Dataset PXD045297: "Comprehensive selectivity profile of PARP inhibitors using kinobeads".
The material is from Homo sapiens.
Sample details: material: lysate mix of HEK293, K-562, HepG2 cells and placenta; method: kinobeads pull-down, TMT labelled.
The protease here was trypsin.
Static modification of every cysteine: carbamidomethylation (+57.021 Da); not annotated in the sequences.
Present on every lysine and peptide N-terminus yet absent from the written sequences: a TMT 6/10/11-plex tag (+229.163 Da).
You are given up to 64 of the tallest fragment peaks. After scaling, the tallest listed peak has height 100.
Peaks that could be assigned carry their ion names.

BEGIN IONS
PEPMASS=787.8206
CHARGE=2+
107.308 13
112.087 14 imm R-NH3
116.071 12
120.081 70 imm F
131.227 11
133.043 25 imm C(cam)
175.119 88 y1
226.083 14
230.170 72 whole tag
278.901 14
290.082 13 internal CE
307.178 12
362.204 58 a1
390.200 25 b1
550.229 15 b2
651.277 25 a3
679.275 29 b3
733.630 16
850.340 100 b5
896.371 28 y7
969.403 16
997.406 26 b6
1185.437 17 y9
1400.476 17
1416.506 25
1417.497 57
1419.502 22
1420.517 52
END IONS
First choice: CCEGNFCNER (confidence 0.99)
Chemical formula: C58[13C]4H96N19[15N]O22S3
Intensity explained: 68%
Bonds covered: 6 of 9
Protein match: Activin receptor type-2B (ACVR2B, Q13705)
Protein's organism: Homo sapiens
Specificity: one end was not made by the enzyme
Stretches of unproven order: G4-N5, C7-E9